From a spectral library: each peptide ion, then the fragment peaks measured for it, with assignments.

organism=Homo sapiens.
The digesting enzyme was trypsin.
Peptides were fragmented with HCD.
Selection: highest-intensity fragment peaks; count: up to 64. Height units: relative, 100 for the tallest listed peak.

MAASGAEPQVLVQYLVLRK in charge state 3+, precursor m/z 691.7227
728.458,100 = y_12++
203.085,67 = b_2
175.090,63 = a_2
936.543,54 = y_17++ M+1
900.523,47 = y_16++
936.043,40 = y_17++
857.008,38 = y_15++
274.122,32 = b_3
1455.907,29 = y_12
972.059,29
919.567,25 = y_7
1131.724,22 = y_9
1018.636,17 = y_8
971.550,9 = y_18++
784.474,9 = y_13-NH3++
226.119,8 = PQ internal
791.515,8 = y_6
792.973,8 = y_13++
829.006,8
325.188,8 = PQV internal
783.970,8 = y_13-H2O++
212.103,7
700.357,7
764.400,7
550.772,7
1060.492,7
515.368,6 = y_4
199.180,6
463.215,6
793.486,6
686.352,6
350.685,6
745.916,6
416.178,6
216.099,5 = ASG internal
416.299,5 = y_3
1594.064,5
662.387,5
201.123,5
421.225,5
311.657,5
370.166,5
599.677,4
1812.104,4
742.760,4
407.203,4
293.173,4
675.335,4
293.136,4
175.120,4
364.357,4
215.139,4
201.088,4 = AE internal
418.514,4
335.187,4
265.352,4
213.163,3
Assignment confidence: very strong, 99%

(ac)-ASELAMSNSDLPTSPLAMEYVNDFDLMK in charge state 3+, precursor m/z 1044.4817
514.251,100 = b_5
443.214,74 = b_4
330.130,48 = b_3
882.402,35 = y_7
1144.531,33 = y_9
1685.792,30 = y_14
1404.615,28 = y_11
645.291,27 = b_6
1480.724,26
1479.716,26
986.474,26
1970.943,22 = y_17
790.365,22
981.476,21 = y_8
937.436,20 = y_16++
1971.922,20
295.223,20
1273.578,19 = y_10
312.119,18 = b_3-H2O
1475.641,16 = y_12
318.144,16
985.953,15 = y_17++
604.289,15
1039.886,14
533.244,14
740.358,12
1036.112,12
1015.120,12
1164.556,11
1018.872,11
933.415,10 = b_9
843.406,10 = y_14++
1593.773,10
1311.626,10
732.326,10 = b_7
1039.636,10
653.328,10 = y_5
844.399,9
1146.547,9
1009.482,9
1313.620,9
278.154,8 = y_2
828.394,8
1031.615,8
827.413,8
1035.875,8
768.359,8 = y_6
567.311,8 = PTSPLA internal
336.155,8
407.194,7
1020.837,7
1036.363,7
1973.879,7
1143.515,7 = y_20++
1014.599,7
1004.602,7
1018.623,6
1029.877,6
1027.606,4
1014.366,4
506.266,4 = y_4
282.181,4 = PLA internal
1013.451,4
1688.772,4
Assignment confidence: very strong, 99%